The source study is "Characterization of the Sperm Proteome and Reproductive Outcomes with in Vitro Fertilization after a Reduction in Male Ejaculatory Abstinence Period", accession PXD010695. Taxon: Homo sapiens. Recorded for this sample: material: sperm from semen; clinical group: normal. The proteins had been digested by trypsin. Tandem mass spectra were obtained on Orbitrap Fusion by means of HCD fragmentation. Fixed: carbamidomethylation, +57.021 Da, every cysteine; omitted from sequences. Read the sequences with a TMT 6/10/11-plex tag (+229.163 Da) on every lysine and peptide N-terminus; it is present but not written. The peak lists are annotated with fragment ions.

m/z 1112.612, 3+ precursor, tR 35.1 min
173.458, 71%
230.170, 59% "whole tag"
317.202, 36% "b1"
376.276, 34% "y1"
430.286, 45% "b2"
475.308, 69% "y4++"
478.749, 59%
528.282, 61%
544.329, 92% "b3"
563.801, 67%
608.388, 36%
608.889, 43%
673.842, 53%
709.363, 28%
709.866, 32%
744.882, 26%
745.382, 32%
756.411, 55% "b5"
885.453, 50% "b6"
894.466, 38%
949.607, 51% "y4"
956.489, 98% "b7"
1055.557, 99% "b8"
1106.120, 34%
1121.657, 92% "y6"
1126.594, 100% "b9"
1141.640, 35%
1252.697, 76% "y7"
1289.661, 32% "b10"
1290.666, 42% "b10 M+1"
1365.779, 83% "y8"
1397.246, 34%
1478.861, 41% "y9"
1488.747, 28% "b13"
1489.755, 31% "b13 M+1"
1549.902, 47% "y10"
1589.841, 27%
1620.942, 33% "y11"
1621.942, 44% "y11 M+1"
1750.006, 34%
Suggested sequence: SINPDEAVAYGAAVQAAILMGDKSEK
ID confidence: 0.99
Calculated monoisotopic mass: 3334.8051 Da | Intensity explained: 65% | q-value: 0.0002 | Protein: Heat shock 70 kDa protein 1-like (HSPA1L, P34931) | Protein positions: 364-389 | Species: Homo sapiens | Observed mass: 3334.814 Da